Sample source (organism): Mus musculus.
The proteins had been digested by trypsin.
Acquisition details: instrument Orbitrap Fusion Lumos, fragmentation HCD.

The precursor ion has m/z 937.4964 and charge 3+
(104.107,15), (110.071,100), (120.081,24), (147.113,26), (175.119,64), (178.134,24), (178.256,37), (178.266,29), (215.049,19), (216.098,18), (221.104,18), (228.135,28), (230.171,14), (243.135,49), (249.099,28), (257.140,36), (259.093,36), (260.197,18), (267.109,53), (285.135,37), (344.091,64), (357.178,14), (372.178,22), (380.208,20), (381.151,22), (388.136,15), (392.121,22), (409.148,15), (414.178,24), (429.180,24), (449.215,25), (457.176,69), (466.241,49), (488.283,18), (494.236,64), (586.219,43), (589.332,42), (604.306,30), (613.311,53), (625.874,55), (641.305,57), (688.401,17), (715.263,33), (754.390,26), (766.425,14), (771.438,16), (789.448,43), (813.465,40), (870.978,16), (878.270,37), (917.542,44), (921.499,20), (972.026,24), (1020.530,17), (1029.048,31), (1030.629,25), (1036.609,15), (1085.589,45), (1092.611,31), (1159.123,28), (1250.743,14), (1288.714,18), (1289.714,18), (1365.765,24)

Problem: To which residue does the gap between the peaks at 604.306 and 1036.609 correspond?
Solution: gap=432.303; residue=lysine (K) with a TMTpro tag; residue mass=432.302

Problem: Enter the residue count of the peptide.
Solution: The peptide is 21 residues long.

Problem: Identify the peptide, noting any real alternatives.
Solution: LNEHFLNTTDFLDTIK(+304.21)SNLDR - 99%

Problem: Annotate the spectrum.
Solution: 175.119 [y1]; 604.306 [y5]; 1036.609 [y6]; 1250.743 [y8]; 625.874 [y8++]; 1365.765 [y9]; 813.465 [y11++]; 870.978 [y12++]; 921.499 [y13++]; 972.026 [y14++]; 1029.048 [y15++]; 1085.589 [y16++]; 1159.123 [y17++]; 228.135 [b2]; 357.178 [b3]; 494.236 [b4]; 641.305 [b5]; 754.390 [b6]; 1020.530 [y15-NH3++]; 466.241 [a4]; 613.311 [a5]; 381.151 [int NEH]; 414.178 [int EHF]; 110.071 [immonium H]; 120.081 [immonium F]

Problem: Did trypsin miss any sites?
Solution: 1 missed: after K16.

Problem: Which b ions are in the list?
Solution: b2, b3, b4, b5 and b6.

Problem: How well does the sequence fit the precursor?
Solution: +3.6 ppm, based on a calculated m/z of 937.4930.